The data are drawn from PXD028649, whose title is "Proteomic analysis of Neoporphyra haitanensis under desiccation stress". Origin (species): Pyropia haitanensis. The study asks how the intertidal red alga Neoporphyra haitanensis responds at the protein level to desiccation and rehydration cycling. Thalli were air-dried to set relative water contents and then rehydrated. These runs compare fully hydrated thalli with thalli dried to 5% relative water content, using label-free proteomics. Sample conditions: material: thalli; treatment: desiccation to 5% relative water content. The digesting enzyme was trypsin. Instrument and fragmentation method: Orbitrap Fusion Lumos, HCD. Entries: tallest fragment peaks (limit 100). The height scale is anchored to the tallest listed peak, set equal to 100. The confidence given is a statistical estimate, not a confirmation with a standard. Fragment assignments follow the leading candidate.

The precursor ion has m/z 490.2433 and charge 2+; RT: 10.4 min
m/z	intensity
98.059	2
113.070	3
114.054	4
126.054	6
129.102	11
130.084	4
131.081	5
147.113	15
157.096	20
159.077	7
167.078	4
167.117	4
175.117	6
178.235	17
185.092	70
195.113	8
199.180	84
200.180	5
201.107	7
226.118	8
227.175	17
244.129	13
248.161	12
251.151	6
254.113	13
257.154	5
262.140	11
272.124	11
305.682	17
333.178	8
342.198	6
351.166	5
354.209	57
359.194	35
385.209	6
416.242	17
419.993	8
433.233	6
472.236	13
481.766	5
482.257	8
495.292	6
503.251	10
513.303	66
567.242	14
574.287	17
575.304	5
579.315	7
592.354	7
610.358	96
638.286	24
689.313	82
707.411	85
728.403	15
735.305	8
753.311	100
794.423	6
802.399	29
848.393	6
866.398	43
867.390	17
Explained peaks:
147.113 → y1
262.140 → y2
333.178 → y3
567.242 → y5
638.286 → y6
753.311 → y7
866.398 → y8
227.175 → b2
342.198 → b3
129.102 → y1-H2O
130.084 → y1-NH3
244.129 → y2-H2O
574.287 → y6-CH4SO
689.313 → y7-CH4SO
735.305 → y7-H2O
802.399 → y8-CH4SO
848.393 → y8-H2O
482.257 → b5-H2O
199.180 → a2
Plausible peptides:
1. ILDASM[Oxidation]ADK: 99%
Modifications: oxidation on M6
Calculated mass: 978.4692 Da
Error: +2.9 ppm
Matched intensity: 41%
Bond coverage: 7 of 8
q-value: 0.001
Precursor neutral mass: 978.472 Da
Order taken from the database: S5-M6